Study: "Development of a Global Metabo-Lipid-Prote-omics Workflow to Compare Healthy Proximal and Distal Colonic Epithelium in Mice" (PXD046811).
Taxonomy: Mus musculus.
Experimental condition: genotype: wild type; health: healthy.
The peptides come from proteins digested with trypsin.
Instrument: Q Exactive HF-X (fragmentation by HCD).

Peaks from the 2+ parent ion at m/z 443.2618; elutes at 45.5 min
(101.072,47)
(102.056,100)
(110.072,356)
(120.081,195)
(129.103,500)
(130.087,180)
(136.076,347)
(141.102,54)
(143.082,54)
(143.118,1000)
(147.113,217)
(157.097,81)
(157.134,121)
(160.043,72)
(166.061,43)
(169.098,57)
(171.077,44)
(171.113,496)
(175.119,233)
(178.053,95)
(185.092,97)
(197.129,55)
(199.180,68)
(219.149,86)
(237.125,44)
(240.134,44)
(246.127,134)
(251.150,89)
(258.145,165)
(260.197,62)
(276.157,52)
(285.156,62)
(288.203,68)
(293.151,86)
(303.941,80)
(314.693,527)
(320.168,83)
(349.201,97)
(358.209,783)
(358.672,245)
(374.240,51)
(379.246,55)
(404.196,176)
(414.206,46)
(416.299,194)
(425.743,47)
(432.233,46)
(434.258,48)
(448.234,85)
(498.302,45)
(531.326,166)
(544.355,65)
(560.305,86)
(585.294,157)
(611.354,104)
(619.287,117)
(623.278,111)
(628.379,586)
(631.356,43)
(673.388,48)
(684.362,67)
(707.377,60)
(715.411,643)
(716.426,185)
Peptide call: GISPDKLR - secure, 99%
Chemical formula: C38H68N12O12
Explained intensity: 51%
Bonds covered: 6 of 7
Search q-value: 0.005
Neutral mass: 884.509 Da
Specificity: one end was not made by the enzyme
Order not shown by the fragments: G1-I2
Fragment assignments:
a2+ 143.118
internal-SP-CO 157.097
b2+ 171.113
y1+ 175.119
internal-SP 185.092
b3-H2O+ 240.134
b3+ 258.145
y2+ 288.203
y5++ 314.693
y6-H2O++ 349.201
y6++ 358.209
y3+ 416.299
prec-H2O++ 434.258
y4+ 531.326
y5-NH3+ 611.354
y5+ 628.379
y6+ 715.411